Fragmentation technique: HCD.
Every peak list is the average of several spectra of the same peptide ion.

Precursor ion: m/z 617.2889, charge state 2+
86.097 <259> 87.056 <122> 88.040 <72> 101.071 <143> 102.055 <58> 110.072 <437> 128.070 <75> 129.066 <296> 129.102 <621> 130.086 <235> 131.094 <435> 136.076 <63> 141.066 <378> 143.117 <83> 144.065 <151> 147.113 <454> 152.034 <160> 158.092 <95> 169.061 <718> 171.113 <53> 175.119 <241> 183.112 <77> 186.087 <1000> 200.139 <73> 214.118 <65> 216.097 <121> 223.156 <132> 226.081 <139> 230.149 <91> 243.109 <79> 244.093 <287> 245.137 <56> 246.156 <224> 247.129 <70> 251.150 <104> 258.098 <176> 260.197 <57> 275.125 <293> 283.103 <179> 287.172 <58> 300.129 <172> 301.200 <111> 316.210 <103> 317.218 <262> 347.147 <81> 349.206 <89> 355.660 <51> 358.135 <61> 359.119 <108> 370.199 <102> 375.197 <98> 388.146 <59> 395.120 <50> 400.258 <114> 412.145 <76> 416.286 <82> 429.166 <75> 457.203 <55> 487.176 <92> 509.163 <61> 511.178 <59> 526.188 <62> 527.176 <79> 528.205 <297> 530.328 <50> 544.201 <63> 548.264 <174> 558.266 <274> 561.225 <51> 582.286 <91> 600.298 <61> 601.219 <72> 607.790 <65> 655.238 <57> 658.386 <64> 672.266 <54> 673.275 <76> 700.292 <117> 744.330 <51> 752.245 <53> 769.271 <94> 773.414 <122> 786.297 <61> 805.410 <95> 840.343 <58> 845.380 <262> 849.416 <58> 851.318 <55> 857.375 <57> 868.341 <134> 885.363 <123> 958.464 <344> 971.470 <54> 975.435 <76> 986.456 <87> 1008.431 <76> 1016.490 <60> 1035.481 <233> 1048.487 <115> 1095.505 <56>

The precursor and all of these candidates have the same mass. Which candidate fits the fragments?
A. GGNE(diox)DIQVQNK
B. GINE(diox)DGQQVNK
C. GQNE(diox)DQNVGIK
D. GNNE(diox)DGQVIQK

C, GQNE(diox)DQNVGIK.

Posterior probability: 99%
What each peak is: imm. L/I = 86.10, imm. N = 87.06, imm. D = 88.04, imm. Q = 101.07, y1-H2O = 129.10, y1-NH3 = 130.09, y1 = 147.11, a2 = 158.09, b2-NH3 = 169.06, b2 = 186.09, y2 = 260.20, b3-NH3 = 283.10, b3 = 300.13, y3 = 317.22, DQN internal = 358.14, y4 = 416.29, DQNV internal = 457.20, y5 = 530.33, y6 = 658.39, y7 = 773.41, y9 = 1048.49